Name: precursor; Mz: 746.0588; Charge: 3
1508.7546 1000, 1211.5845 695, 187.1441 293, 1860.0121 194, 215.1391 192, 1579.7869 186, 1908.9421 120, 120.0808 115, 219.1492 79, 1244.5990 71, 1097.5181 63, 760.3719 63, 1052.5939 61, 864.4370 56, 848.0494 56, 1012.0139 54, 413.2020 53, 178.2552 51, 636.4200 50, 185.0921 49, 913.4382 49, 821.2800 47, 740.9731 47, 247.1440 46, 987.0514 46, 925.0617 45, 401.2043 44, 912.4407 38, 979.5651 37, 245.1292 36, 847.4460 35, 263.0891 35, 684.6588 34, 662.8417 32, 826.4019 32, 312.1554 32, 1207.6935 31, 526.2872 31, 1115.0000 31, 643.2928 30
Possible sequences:
  TILSELAPSLPSYHNLEWR[Label:13C(6)15N(4)], fairly confident
Precursor mass error: -0.8 ppm | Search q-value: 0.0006 | Protein: COMM domain-containing protein 2 (COMMD2, Q86X83) | Neutral mass: 2235.155 Da | Stretches of unproven order: T1-I2, S4-L6, P8-S9, P11-Y13, H14-R19
Peak labels: int(PS) = 185.0921 | a2 = 187.1441 | b2 = 215.1391 | int(SELA) = 401.2043 | b5-H2O = 526.2872 | y10^2+ = 662.8417 | y6 = 864.4370 | y9 = 1211.5845 | y12 = 1508.7546 | y13 = 1579.7869 | y16 = 1908.9421

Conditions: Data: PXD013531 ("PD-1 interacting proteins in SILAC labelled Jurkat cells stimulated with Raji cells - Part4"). The sample was obtained from Homo sapiens. Conditions of this sample: strain: Jurkat T cells with heavy-labelled Raji B cells; material: PD-1-OST affinity-purified complexes from cell lysate; extract: Strep-Tactin affinity purification. The digest was prepared with trypsin. Spectra were acquired on Orbitrap Fusion Lumos. The software merged each recognised isotope cluster into one peak at charge 1.